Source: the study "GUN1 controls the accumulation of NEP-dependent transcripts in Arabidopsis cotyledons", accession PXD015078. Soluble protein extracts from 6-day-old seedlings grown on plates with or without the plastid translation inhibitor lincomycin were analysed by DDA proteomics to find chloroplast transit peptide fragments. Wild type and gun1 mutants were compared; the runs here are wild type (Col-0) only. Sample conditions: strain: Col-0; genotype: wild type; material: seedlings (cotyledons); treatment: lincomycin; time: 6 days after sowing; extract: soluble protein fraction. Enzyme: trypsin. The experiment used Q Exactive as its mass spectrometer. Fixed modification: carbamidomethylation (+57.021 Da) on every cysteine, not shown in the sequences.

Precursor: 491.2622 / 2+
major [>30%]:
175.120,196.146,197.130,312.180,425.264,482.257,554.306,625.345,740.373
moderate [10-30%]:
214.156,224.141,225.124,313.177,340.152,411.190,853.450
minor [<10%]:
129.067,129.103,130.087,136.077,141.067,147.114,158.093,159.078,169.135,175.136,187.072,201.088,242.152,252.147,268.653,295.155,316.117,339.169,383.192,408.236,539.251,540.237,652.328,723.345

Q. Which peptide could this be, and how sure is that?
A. QLDAEIHR
Match confidence: 99%

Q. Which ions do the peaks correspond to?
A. 158.093 is y1-17, 159.078 is internal DA-28, 175.120 is y1, 187.072 is internal DA, 201.088 is internal AE, 214.156 is a2, 224.141 is b2-18, 225.124 is b2-17, 242.152 is b2, 268.653 is y4-18(2+), 295.155 is y2-17, 312.180 is y2, 313.177 is y5(2+), 316.117 is internal DAE, 339.169 is b3-18, 340.152 is b3-17, 408.236 is y3-17, 411.190 is b4-17, 425.264 is y3, 482.257 is parent-18(2+), 539.251 is b5-18, 540.237 is b5-17, 554.306 is y4, 625.345 is y5, 652.328 is b6-18, 723.345 is y6-17, 740.373 is y6, 853.450 is y7

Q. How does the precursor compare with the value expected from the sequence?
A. Error in ppm: +6.0 (calculated m/z 491.2592).

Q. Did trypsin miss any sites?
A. Missed sites: 0.